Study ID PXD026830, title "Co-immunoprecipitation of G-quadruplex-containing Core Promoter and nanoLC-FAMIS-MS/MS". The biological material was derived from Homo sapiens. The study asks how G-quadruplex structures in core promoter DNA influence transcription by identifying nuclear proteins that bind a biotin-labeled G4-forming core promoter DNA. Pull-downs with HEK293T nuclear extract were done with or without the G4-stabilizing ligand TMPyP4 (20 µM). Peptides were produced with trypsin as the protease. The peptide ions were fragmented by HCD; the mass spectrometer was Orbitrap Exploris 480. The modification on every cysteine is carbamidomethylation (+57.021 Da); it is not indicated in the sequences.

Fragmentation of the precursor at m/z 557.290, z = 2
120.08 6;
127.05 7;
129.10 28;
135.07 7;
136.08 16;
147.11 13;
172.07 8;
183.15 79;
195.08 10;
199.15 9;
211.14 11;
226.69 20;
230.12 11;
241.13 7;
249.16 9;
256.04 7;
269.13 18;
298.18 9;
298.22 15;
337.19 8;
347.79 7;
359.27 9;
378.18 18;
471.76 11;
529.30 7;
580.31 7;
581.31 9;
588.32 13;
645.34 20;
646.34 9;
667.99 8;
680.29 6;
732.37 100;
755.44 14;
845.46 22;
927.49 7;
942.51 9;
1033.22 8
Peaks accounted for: 147.11 is y1 +K, 378.18 is y3 +CA, 588.32 is y5 +PI, 645.34 is y6 +G, 732.37 is y7 +S, 845.46 is y8 +I, 942.51 is y9 +P, 471.76 is y9++, 172.07 is b2 +GN, 269.13 is b3 +P, 129.10 is y1-H2O, 241.13 is a3, 183.15 is internal PI-CO, 211.14 is internal PI, 298.18 is internal PIS
Best match: GNPISGPICAK
Match confidence: 99%
Modifications: only the fixed ones
Chemical formula: C47H80N14O15S
Explained intensity: 63%
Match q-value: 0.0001
Protein match: Jerky protein homolog-like (JRKL, Q9Y4A0)
Location: 94-104